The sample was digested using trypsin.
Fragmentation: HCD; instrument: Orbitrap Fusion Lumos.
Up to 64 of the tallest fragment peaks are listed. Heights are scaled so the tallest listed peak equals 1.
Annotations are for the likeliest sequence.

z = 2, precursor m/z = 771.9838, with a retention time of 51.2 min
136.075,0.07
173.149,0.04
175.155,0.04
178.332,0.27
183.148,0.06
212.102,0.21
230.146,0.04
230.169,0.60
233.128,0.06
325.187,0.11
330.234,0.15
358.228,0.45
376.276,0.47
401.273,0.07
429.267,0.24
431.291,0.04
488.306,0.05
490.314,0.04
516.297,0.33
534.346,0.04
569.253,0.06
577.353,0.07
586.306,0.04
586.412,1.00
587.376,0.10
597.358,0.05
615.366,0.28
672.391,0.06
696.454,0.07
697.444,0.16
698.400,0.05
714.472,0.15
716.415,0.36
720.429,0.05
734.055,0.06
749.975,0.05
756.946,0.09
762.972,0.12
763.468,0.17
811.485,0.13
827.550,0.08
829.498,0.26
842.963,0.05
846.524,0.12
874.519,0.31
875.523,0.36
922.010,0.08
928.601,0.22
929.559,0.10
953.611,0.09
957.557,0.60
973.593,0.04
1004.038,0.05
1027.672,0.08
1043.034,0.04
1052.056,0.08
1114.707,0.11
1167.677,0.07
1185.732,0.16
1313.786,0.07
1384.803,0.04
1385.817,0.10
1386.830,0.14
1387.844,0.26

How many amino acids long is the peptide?
Its length is 10 residues.

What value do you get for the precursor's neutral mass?
The value is 1541.953 Da, the product of (m/z − 1.00728) and 2.

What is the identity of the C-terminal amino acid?
Lysine, i.e. K.

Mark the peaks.
586.41 (y3), 230.17 (cleaved tag), 957.56 (b7), 376.28 (y1), 358.23 (b1), 716.42 (b5), 516.30 (b3), 615.37 (b4), 829.50 (b6), 429.27 (b2), 928.60 (y6), 763.47 (precursor-NH3(2+)), 697.44 (y4-NH3), 1185.73 (y9), 714.47 (y4), 330.23 (a1), 811.49 (b6-H2O), 762.97 (precursor-H2O(2+)), 1114.71 (y8), 929.56 (a7), 587.38 (a4), 827.55 (y5), 1027.67 (y7), 401.27 (a2), 698.40 (b5-H2O), 488.31 (a3), 597.36 (b4-H2O)

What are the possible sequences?
[TMT6plex]-QASVTLQPLK[TMT6plex]
Match probability: 0.99

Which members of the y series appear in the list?
y1, y3, y4, y5, y6, y7, y8 and y9.

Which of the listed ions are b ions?
b1, b2, b3, b4, b5, b6 and b7.

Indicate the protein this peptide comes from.
Ribonuclease P protein subunit p38 (RPP38, P78345), residues 251 to 260.